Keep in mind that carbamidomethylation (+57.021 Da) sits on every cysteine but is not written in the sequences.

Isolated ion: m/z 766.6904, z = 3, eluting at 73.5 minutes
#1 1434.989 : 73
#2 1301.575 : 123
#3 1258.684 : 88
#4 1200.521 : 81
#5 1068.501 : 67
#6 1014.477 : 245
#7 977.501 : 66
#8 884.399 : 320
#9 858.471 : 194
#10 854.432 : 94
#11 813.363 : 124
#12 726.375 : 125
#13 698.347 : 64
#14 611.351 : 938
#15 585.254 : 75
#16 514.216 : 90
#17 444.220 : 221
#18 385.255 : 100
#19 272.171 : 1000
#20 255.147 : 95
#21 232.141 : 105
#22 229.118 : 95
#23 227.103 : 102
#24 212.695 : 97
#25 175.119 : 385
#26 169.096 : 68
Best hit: APTEADIDAITDACQDPEIPR
Est. probability: 0.99
PTMs: only the fixed ones
Matched intensity: 82%
Observed mass: 2297.049 Da
Fragment ions:
  175.12 y1
  272.17 y2
  385.26 y3
  611.35 y5
  726.38 y6
  854.43 y7
  1014.48 y8
  1200.52 y10
  1301.58 y11
  169.10 b2
  585.25 b6
  698.35 b7
  813.36 b8
  884.40 b9
  255.15 y2-NH3
  227.10 int(PE)
  229.12 int(DI)
  514.22 int(PTEAD)

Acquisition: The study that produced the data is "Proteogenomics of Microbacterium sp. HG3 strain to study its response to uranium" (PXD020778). Species sampled: Microbacterium sp. Sample details: strain: HG3. Protease: trypsin. The experiment used Q Exactive HF as its mass spectrometer.